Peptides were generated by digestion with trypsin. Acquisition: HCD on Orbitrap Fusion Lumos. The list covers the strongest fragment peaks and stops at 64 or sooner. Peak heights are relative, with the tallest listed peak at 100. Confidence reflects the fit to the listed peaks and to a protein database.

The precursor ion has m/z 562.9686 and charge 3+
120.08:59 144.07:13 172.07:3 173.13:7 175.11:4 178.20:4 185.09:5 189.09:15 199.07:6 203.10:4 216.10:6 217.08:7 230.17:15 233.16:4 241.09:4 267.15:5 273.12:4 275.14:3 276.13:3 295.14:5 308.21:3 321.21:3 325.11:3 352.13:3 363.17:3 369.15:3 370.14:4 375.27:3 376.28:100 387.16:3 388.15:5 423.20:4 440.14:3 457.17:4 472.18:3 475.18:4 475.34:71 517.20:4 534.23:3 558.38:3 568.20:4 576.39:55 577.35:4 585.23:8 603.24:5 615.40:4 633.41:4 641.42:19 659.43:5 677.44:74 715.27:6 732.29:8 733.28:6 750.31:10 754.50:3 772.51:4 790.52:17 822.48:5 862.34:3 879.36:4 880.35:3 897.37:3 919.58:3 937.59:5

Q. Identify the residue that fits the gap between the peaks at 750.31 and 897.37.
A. Delta = 147.06; match: phenylalanine (F) (residue mass 147.07).

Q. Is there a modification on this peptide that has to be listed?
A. Yes, the peptide is modified: a TMT 6/10/11-plex tag on K13.

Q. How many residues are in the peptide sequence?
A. Number of residues: 13.

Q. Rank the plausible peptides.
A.
- DTNGSQFFITTVK(+229.16) [0.99]

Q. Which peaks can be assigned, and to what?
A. {"376.28": "y1", "677.44": "y4", "475.34": "y2", "120.08": "immonium F", "576.39": "y3", "790.52": "y5", "230.17": "whole tag", "189.09": "a2", "750.31": "b7", "732.29": "b7-H2O", "585.23": "b6-H2O", "217.08": "b2", "733.28": "b7-NH3", "216.10": "TN internal", "199.07": "b2-H2O", "603.24": "b6", "267.15": "FF-CO internal", "185.09": "TT-H2O internal", "388.15": "b4", "295.14": "FF internal", "937.59": "y6", "659.43": "y4-H2O", "175.11": "TT-CO internal", "370.14": "b4-H2O", "879.36": "b8-H2O", "273.12": "TNG internal", "457.17": "b5-H2O", "203.10": "TT internal", "423.20": "QFF internal", "772.51": "y5-H2O", "475.18": "b5", "363.17": "SQF internal", "172.07": "NG internal", "276.13": "QF internal", "880.35": "b8-NH3", "897.37": "b8", "558.38": "y3-H2O", "919.58": "y6-H2O", "387.16": "NGSQ internal"}

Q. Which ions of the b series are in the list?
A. b2, b4, b5, b6, b7 and b8.

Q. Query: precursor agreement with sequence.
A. The mass error is +0.7 ppm, as the calculated m/z is 562.9682.

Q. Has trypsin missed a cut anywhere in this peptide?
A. Zero missed sites.

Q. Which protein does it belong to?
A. Peptidyl-prolyl cis-trans isomerase B (Ppib, P24369), residues 146 to 158.